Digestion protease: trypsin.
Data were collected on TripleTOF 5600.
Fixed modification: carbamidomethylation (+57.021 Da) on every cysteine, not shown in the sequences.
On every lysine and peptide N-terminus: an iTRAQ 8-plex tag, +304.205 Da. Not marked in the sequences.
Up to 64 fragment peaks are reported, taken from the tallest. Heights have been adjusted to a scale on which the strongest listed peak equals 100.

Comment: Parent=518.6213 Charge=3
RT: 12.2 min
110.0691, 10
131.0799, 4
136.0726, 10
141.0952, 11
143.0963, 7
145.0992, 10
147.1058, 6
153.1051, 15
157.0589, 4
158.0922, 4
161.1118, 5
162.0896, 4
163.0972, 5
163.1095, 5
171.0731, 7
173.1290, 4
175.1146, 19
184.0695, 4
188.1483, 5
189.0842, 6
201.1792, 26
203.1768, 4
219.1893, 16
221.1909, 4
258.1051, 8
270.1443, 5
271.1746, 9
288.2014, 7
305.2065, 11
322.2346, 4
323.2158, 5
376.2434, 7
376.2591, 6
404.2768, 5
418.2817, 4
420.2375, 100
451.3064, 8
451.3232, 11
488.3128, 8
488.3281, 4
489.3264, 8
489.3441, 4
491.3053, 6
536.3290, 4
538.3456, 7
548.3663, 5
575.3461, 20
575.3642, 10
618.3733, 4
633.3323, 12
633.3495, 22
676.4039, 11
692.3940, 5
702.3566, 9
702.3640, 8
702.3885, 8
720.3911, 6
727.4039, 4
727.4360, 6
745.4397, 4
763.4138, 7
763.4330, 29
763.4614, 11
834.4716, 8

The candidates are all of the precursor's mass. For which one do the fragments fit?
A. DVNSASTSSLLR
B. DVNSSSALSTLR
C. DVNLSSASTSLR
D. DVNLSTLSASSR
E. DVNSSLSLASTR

Answer: A
Number of matched b and y ions: 9 for A, 5 for B, 3 for C, 2 for D and 4 for E.

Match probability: 99%
Peak annotations: {"b1": 420.2375, "y7": 763.4330, "b3": 633.3495, "y5": 575.3461, "y6": 676.4039, "y2-NH3": 271.1746, "b4-H2O": 702.3640, "y4": 488.3128, "y8": 834.4716, "y2": 288.2014, "a2": 491.3053, "b4": 720.3911, "y1-NH3": 158.0922}